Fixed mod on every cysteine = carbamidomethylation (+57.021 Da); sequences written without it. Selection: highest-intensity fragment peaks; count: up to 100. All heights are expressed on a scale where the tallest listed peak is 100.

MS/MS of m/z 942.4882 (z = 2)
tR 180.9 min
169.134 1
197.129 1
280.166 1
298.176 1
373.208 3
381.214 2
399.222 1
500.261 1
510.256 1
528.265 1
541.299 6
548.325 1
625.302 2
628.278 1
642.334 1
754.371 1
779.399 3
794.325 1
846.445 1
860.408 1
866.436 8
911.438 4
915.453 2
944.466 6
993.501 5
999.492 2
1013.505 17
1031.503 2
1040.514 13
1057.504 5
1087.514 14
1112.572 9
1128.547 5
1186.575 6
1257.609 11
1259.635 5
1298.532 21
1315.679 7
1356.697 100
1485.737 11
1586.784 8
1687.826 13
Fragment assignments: {"169.134": "a2", "197.129": "b2", "280.166": "b3-H2O", "298.176": "b3", "381.214": "b4-H2O", "399.222": "b4", "510.256": "b5-H2O", "528.265": "b5", "548.325": "y4", "754.371": "b7-H2O", "779.399": "y7", "866.436": "y8", "1013.505": "y9", "1112.572": "y10", "1259.635": "y11", "1356.697": "y12", "1485.737": "y13", "1586.784": "y14", "1687.826": "y15"}
Peptide matches:
1. PVTTEPFVFSSGSPYIR, 0.99
Modified residues: none; Precursor error: +8.1 ppm; Bond coverage: 10 of 16; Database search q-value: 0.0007; Residues the ladder does not order: P1-V2, S11-S13, P14-R17

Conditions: The study covers Homo sapiens and Toxoplasma gondii RH. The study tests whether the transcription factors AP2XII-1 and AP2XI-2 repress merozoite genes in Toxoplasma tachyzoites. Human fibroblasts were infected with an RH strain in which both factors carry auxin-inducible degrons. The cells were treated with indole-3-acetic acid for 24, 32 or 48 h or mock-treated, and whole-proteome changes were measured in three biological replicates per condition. Recorded for this sample: strain: RH AP2XII-1 mAID / AP2XI-2 mAID; material: infected human foreskin fibroblast cells; genotype: AP2XII-1 and AP2XI-2 conditional double knockdown (auxin-inducible degron); treatment: indole-3-acetic acid (AP2 depletion); time: 48 h; medium: DMEM with 10% fetal bovine serum. Digested with trypsin. These spectra were measured on Q Exactive HF.